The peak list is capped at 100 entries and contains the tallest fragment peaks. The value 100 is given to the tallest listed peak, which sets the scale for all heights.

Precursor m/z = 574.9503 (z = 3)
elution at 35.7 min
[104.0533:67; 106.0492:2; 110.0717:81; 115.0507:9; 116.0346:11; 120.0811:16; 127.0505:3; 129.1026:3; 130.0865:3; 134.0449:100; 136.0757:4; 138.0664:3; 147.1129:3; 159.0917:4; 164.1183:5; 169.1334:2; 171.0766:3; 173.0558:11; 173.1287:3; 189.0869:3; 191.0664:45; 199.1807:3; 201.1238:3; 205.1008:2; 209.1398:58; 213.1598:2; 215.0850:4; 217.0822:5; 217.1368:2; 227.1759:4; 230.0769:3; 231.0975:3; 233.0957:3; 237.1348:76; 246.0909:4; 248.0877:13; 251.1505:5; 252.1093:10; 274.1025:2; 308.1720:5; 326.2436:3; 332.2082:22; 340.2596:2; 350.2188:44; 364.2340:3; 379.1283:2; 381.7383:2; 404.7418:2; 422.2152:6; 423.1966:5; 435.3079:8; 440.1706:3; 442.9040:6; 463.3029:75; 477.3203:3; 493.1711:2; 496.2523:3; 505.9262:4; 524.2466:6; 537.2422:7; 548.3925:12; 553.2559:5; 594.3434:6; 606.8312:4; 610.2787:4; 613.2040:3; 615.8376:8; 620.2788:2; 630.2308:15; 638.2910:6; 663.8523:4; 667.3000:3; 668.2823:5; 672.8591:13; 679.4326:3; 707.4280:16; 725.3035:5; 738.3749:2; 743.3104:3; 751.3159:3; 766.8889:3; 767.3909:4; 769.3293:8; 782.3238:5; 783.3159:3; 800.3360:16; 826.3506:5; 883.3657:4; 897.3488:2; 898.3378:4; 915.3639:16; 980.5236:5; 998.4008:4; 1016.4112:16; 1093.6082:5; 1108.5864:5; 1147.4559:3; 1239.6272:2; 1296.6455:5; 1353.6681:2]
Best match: HVIILMTDGLHNMGGD (very strong)
Mass error: +3.6 ppm; Protein match: Complement factor B (CFB, P00751); Precursor neutral mass: 1721.829 Da; Order not fixed by the main ion series: H1-V2
Peak identities:
134.0449 y1
191.0664 y2
248.0877 y3
379.1283 y4
493.1711 y5
630.2308 y6
743.3104 y7
800.3360 y8
915.3639 y9
1016.4112 y10
1147.4559 y11
237.1348 b2
350.2188 b3
463.3029 b4
707.4280 b6
404.7418 b7(2+)
980.5236 b9
1093.6082 b10
615.8376 b11(2+)
672.8591 b12(2+)
738.3749 b13(2+)
766.8889 b14(2+)
116.0346 y1-H2O
173.0558 y2-H2O
230.0769 y3-H2O
613.2040 y6-NH3
725.3035 y7-H2O
782.3238 y8-H2O
783.3159 y8-NH3
897.3488 y9-H2O
898.3378 y9-NH3
998.4008 y10-H2O
332.2082 b3-H2O
606.8312 b11-H2O(2+)
663.8523 b12-H2O(2+)
209.1398 a2
435.3079 a4
679.4326 a6
115.0507 internal GG
189.0869 internal TD-CO
199.1807 internal II-CO
205.1008 internal MT-CO
213.1598 internal VI
215.0850 internal MT-H2O
217.0822 internal TD
227.1759 internal II
233.0957 internal MT
246.0909 internal NM
251.1505 internal LH
252.1093 internal HN
274.1025 internal TDG
308.1720 internal GLH
326.2436 internal VII
340.2596 internal IIL
422.2152 internal GLHN
423.1966 internal DGLH
440.1706 internal HNMG
104.0533 Imm-M
110.0717 Imm-H
767.3909 b14(2+) 13C

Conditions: Species of origin: Homo sapiens. Sample conditions: material: blood plasma. Fragmentation technique: HCD.